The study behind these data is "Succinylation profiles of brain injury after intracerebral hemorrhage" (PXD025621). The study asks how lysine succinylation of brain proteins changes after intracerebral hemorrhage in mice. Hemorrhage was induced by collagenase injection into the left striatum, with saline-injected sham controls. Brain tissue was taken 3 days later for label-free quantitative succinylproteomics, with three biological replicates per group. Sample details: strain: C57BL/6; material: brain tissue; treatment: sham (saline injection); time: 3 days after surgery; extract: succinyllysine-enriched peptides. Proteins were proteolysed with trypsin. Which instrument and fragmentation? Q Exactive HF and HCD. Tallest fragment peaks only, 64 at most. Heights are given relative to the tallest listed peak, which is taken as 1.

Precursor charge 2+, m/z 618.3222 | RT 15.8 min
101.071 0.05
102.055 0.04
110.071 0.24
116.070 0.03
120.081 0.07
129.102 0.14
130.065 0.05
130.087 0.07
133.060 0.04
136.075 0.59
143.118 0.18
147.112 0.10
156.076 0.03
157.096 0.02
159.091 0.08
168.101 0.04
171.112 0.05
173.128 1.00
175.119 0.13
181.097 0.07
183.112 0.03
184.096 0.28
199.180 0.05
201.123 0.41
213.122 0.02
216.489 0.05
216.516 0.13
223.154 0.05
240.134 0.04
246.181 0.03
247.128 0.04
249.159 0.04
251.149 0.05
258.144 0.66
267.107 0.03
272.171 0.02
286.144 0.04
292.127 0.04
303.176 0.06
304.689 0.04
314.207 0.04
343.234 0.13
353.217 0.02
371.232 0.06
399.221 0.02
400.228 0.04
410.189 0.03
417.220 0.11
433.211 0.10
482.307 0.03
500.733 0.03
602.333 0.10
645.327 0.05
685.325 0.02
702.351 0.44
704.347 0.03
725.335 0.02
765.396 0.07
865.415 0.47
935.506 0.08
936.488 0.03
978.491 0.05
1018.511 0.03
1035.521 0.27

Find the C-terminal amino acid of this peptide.
R = arginine.

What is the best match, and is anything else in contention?
SLGLYGK(succ)NQR (confidence 0.99)

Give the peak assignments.
| m/z | ion |
|---|---|
| 101.071 | immonium Q |
| 136.075 | immonium Y |
| 143.118 | int LG-CO |
| 171.112 | int LG |
| 173.128 | a2+ |
| 175.119 | y1+ |
| 183.112 | b2-H2O+ |
| 201.123 | b2+ |
| 240.134 | b3-H2O+ |
| 258.144 | b3+ |
| 303.176 | y2+ |
| 343.234 | a4+ |
| 353.217 | b4-H2O+ |
| 371.232 | b4+ |
| 417.220 | y3+ |
| 433.211 | y6++ |
| 645.327 | y4+ |
| 685.325 | y5-NH3+ |
| 702.351 | y5+ |
| 865.415 | y6+ |
| 978.491 | y7+ |
| 1035.521 | y8+ |

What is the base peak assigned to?
m/z 173.128 is due to a2+, that is, the first 2 residues (SL), charge 1+, minus CO.

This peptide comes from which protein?
Glutathione S-transferase P 2 (Gstp2, P46425), residues 76 to 85; number of other genes with the same peptide: 1.

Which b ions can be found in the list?
b2, b3 and b4.